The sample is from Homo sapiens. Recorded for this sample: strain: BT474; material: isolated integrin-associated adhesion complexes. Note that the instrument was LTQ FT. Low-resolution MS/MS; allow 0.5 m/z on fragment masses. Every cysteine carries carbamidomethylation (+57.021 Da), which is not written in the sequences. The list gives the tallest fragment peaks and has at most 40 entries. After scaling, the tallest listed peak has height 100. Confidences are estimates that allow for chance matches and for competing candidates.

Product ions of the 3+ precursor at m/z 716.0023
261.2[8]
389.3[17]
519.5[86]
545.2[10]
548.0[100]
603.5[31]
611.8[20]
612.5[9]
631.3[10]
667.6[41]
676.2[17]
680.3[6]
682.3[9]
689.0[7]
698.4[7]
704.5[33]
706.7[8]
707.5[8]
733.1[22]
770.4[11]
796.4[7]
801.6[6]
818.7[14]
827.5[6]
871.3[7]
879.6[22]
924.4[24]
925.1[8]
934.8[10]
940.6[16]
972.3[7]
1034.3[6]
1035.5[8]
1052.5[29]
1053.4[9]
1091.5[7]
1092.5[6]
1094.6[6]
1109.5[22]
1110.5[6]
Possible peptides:
* GAP(ox)GPDGNNGAQGPP(ox)GPQGVQGGK (prob. 40%)
* GAPGP(ox)DGNNGAQGPP(ox)GPQGVQGGK (prob. 40%)
* GAPGP(ox)DGNNGAQGP(ox)PGPQGVQGGK (prob. 5%)
* GAP(ox)GPDGNNGAQGP(ox)PGPQGVQGGK (prob. 5%)
The fragments leave the site open.
Precursor neutral mass: 2144.985 Da
Peak labels, taking the likeliest candidate: 261.2 is y3+ +GGK | 389.3 is y4+ +Q | 545.2 is y6+ +GV | 770.4 is y8+ +PQ | 827.5 is y9+ +G | 940.6 is y10+ +P(ox) | 519.5 is y11++ +P | 1094.6 is y12+ +G | 548.0 is y12++ | 611.8 is y13++ +Q | 676.2 is y15++ +GA | 733.1 is y16++ +N | 818.7 is y18++ +GN | 682.3 is b8+ | 796.4 is b9+ +N | 1052.5 is b12+ +GAQ | 1109.5 is b13+ +G | 689.0 is b16++ +PP(ox)G | 801.6 is b18++ +PQ | 879.6 is b20++ +GV | 1035.5 is b12-NH3+ | 1091.5 is b13-H2O+ | 603.5 is b14++ or y13-NH3++ | 924.4 is b11+ or y20++ | 1053.4 is b12+ iso1 | 1110.5 is b13+ iso1